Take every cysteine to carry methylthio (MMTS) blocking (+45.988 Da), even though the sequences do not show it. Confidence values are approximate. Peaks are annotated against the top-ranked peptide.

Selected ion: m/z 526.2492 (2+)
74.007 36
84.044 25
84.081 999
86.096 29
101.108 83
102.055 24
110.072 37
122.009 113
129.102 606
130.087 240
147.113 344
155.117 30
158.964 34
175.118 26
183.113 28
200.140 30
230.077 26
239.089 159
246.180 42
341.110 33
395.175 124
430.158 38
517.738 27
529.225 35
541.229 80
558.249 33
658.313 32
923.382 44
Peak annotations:
* 147.113 = y(1)
* 246.180 = y(2)
* 395.175 = y(3)
* 923.382 = y(8)
* 200.140 = b(2)
* 558.249 = b(5)
* 129.102 = y(1)-18
* 130.087 = y(1)-17
* 183.113 = b(2)-17
* 541.229 = b(5)-17
* 101.108 = a(1)
* 517.738 = prec-17(2+)
* 430.158 = int(AEDN)
* 84.044 = imm. E-18
* 84.081 = imm. K-17
* 102.055 = imm. E
Peptide call: KAEDNVCVK (prob. 99%)
Modifications: only the fixed ones | Calculated mass: 1050.4838 Da | Share of listed intensity explained: 82% | Cleavages seen: 6 of 8 | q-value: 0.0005 | Protein match: Proliferation marker protein Ki-67 (MKI67, P46013) | Location: 3235-3243 | Observed mass: 1050.484 Da | Residues the ladder does not order: E3-N5

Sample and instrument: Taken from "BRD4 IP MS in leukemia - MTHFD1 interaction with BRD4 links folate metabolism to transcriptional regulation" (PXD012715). The specimen is from Homo sapiens. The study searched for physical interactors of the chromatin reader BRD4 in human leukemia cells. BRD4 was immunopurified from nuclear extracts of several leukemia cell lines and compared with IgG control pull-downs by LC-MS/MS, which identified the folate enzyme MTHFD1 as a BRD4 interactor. Digestion of the proteins employed trypsin. The instrument in this experiment was Q Exactive; ions were fragmented by HCD.